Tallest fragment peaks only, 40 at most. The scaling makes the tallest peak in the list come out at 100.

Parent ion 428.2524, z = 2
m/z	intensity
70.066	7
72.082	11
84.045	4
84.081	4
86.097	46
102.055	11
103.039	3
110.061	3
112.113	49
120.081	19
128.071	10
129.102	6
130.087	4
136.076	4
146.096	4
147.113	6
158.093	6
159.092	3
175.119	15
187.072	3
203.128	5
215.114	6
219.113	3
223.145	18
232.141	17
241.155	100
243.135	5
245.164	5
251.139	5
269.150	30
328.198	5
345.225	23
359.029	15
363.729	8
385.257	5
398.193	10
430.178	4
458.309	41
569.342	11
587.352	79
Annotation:
241.155	a2
587.352	y5
86.097	L/I immonium
458.309	y4
269.150	b2
345.225	y3
232.141	y2
175.119	y1
102.055	E immonium
569.342	y5-H2O
128.071	a1
398.193	b3
215.114	y2-NH3
158.093	y1-NH3
243.135	int. LE
251.139	b2-H2O
328.198	y3-NH3
84.045	E-H2O immonium
Peptide matches:
#1 [Delta:H(2)C(2)]-ELELLGR (80%)
Precursor neutral mass: 854.490 Da

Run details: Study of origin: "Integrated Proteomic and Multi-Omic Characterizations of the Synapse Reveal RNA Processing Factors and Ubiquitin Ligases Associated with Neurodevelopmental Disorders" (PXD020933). Species in the dataset: Homo sapiens and Mus musculus. Sample details: strain: hiPSC-derived induced neurons; material: induced neurons; time: 3 weeks; extract: postsynaptic density fraction. The digesting enzyme was trypsin. Note that the data were acquired on Q Exactive with HCD fragmentation.